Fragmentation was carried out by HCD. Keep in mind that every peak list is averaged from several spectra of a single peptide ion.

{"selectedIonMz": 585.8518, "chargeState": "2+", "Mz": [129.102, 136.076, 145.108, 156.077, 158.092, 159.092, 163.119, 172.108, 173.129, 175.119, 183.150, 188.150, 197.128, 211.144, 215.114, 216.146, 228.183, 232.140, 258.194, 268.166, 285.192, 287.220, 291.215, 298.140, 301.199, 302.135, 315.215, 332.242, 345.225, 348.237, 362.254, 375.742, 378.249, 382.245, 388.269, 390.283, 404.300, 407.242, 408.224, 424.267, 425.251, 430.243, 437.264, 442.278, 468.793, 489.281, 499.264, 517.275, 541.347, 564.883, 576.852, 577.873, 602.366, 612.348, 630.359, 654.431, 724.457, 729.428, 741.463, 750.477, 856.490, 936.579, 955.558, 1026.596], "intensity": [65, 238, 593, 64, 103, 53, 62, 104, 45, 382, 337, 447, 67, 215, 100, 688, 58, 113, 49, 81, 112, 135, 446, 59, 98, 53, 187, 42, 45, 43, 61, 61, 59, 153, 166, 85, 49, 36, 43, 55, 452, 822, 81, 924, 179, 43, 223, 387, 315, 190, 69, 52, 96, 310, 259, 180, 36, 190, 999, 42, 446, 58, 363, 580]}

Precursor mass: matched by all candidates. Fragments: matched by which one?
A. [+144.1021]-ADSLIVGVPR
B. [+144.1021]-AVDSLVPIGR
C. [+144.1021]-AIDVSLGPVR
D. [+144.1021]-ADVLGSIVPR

B

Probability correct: 99%
Peak annotations:
175.119 → y1
232.140 → y2
345.225 → y3
442.278 → y4
541.347 → y5
654.431 → y6
741.463 → y7
856.490 → y8
955.558 → y9
216.146 → b1
315.215 → b2
430.243 → b3
517.275 → b4
630.359 → b5
729.428 → b6
158.092 → y1-17
215.114 → y2-17
424.267 → y4-18
425.251 → y4-17
499.264 → b4-18
612.348 → b5-18
188.150 → a1
287.220 → a2
489.281 → a4
602.366 → a5
576.852 → p-18^2
183.150 → int PI-28
197.128 → int VP
211.144 → int PI
268.166 → int PIG
302.135 → int VDS
145.108 → cleaved tag